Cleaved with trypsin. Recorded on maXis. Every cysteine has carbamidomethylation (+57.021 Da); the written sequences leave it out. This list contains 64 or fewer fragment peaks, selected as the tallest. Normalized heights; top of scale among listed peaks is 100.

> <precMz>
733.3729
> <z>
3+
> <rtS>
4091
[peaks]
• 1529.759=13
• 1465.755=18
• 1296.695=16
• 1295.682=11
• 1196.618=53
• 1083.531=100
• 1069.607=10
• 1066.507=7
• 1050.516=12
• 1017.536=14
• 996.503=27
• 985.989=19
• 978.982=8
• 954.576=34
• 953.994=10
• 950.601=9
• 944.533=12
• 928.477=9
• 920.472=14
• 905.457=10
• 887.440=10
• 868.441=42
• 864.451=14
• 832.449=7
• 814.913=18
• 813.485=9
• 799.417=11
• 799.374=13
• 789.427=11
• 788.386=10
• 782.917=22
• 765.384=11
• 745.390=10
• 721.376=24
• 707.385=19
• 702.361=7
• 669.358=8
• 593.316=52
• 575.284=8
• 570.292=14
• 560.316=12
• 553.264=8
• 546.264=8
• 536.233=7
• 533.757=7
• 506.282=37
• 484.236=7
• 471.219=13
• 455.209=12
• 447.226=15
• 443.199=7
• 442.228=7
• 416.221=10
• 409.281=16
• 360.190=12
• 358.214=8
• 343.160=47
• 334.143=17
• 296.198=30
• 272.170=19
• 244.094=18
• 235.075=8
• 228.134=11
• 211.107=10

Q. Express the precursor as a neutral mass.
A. Take the m/z, subtract 1.00728, multiply what remains by 3, and you get 2197.097 Da.

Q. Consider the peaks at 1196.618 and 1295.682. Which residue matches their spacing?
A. The two peaks differ by 99.064; this matches valine (V), residue mass 99.068.

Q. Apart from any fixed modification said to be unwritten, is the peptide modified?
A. Yes. Mods: oxidation on M8.

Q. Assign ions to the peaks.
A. 211.107 -> b2-NH3, 228.134 -> b2, 235.075 -> internal SM[+15.9949], 244.094 -> internal DQ, 272.170 -> y2, 334.143 -> internal VSM[+15.9949], 343.160 -> b3, 442.228 -> internal DQVV, 447.226 -> internal SM[+15.9949]VL, 471.219 -> b4, 506.282 -> y4, 533.757 -> y9-NH3^2+, 553.264 -> b5-NH3, 570.292 -> b5, 593.316 -> y5, 669.358 -> b6, 721.376 -> y6, 765.384 -> y13^2+, 782.917 -> y14-CH4SO^2+, 814.913 -> y14^2+, 832.449 -> y15-CH4SO^2+, 864.451 -> y15^2+, 868.441 -> y7, 928.477 -> y16^2+, 953.994 -> y17-CH4SO^2+, 985.989 -> y17^2+, 996.503 -> y8, 1066.507 -> y9-NH3, 1083.531 -> y9, 1196.618 -> y10, 1295.682 -> y11, 1296.695 -> y11 13C, 1465.755 -> y13-CH4SO, 1529.759 -> y13

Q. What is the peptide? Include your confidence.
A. {"NLDQVVSM[+15.9949]VLSQFQSPHPR": "99%"}

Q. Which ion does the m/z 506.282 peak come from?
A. The ion y4 gives the peak at m/z 506.282; it corresponds to the last 4 residues (PHPR), charge 1+.

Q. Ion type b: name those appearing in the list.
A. b2, b3, b4, b5 and b6.